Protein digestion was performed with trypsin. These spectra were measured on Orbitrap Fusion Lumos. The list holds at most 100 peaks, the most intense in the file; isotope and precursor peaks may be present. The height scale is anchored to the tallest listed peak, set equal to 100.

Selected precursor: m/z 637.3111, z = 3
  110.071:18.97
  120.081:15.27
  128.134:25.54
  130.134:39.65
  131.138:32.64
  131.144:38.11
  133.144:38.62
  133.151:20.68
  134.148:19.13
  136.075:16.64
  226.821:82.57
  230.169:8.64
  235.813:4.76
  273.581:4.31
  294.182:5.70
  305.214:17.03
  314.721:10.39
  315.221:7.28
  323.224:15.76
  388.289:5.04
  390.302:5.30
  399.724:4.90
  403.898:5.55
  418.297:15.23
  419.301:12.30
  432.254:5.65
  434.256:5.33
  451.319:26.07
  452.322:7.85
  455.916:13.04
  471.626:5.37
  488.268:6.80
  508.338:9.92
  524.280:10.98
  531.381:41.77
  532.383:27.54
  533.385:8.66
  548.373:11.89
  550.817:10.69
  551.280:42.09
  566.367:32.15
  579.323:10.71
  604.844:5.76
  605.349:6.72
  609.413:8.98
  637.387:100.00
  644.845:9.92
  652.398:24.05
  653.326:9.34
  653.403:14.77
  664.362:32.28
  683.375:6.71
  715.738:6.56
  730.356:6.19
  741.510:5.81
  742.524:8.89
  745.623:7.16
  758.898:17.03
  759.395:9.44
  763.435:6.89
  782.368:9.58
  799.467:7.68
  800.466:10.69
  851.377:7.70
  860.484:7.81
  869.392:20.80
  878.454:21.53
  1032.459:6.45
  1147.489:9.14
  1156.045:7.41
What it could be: {"[TMTpro]-MDLVDYSEETFTR": "99%"}
Mods: a TMTpro tag on the N-terminus
Molecular formula: C77[13C]7H129N17[15N]2O29S
Bonds covered: 8 of 12
Residues the ladder does not order: M1-D2, T10-R13
Marked peaks:
y4	524.28
y5	653.33
y6	782.37
y7	869.39
y8	1032.46
y9	1147.49
b2	551.28
b3	664.36
b4	763.44
b5	878.45
y7-18	851.38
imm F	120.08
imm Y	136.08
whole tag	305.21
tag reporter	128.13
tag reporter	130.13
tag reporter	131.14
tag reporter	131.14
tag reporter	133.14
tag reporter	133.15
tag reporter	134.15